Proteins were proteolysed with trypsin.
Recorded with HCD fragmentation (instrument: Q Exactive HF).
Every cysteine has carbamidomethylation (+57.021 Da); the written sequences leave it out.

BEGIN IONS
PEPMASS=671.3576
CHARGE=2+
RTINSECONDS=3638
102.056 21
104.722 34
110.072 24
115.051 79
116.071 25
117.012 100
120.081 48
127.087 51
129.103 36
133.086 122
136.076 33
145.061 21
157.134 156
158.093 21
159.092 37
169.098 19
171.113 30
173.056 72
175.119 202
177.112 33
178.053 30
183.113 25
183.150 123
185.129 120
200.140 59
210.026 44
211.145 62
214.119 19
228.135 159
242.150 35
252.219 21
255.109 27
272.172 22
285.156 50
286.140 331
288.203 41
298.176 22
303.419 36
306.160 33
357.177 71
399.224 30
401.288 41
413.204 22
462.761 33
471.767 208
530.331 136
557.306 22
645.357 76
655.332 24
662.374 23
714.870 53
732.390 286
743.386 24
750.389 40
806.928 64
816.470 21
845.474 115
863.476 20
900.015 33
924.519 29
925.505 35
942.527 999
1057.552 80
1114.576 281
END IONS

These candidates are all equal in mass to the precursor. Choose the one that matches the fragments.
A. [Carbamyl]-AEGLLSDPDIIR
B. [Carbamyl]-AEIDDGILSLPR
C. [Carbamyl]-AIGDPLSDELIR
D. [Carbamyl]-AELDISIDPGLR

It is C, [Carbamyl]-AIGDPLSDELIR.

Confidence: probable, 85%
Fragment matches:
175.119,y1 +R
288.203,y2 +I
401.288,y3 +L
530.331,y4 +E
645.357,y5 +D
732.390,y6 +S
845.474,y7 +L
942.527,y8 +P
471.767,y8^2
1057.552,y9 +D
1114.576,y10 +G
115.051,b1 +[Carbamyl]-A
228.135,b2 +I
285.156,b3 +G
158.093,y1-NH3
924.519,y8-H2O
925.505,y8-NH3
462.761,y8-H2O^2
200.140,a2
145.061,internal GD-CO
171.113,internal IG
173.056,internal GD
183.150,internal PL-CO
211.145,internal PL
286.140,internal IGD
298.176,internal PLS
413.204,internal DPLS
655.332,internal PLSDEL
102.056,immonium E